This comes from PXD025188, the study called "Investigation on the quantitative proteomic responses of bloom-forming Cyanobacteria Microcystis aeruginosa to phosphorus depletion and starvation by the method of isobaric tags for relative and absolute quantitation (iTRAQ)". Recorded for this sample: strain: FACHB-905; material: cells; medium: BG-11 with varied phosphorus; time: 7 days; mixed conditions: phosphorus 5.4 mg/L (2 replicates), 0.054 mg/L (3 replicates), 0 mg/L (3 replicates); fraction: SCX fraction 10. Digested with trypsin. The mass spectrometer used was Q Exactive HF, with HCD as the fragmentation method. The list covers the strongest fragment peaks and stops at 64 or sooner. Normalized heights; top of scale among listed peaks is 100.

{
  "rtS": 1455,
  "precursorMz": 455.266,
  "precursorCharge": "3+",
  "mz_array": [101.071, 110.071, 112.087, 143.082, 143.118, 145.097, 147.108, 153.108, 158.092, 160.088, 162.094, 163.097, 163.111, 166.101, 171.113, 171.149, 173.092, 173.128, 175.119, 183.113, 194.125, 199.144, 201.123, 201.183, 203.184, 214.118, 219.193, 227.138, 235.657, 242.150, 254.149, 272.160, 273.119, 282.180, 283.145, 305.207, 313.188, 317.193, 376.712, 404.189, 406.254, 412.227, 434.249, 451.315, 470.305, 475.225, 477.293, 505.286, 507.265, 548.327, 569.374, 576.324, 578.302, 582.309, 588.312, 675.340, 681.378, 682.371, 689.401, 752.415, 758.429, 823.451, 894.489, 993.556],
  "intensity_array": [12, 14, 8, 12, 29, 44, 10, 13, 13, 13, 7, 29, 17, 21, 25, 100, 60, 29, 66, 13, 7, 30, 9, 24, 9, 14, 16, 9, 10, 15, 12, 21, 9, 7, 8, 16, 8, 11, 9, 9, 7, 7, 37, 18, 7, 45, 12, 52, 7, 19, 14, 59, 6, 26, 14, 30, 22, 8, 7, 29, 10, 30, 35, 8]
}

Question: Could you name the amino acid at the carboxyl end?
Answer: Arginine, i.e. R.

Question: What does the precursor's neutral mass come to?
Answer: Subtract 1.00728 from the m/z and multiply the result by 3: 1362.776 Da.

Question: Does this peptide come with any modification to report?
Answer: No reportable modification.

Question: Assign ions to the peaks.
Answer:
- 175.119: y1
- 317.193: y3
- 582.309: y5
- 681.378: y6
- 752.415: y7
- 376.712: y7²⁺
- 823.451: y8
- 412.227: y8²⁺
- 894.489: y9
- 993.556: y10
- 199.144: b2
- 158.092: y1-NH3
- 283.145: y5-NH3²⁺
- 282.180: b3-H2O
- 171.149: a2
- 214.118: internal AAA
- 242.150: internal AVA
- 254.149: internal VTA-H2O
- 272.160: internal VTA
- 313.188: internal AVAA
- 101.071: Imm-Q
- 110.071: Imm-H
- 112.087: Imm-R-NH3

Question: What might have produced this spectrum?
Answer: VVTAVAAAVQHAAR (99%)

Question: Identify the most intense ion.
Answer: The peak at m/z 171.149 comes from a2, that is, the first 2 residues (VV), charge 1+, minus CO.

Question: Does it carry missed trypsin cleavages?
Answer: Count: 0.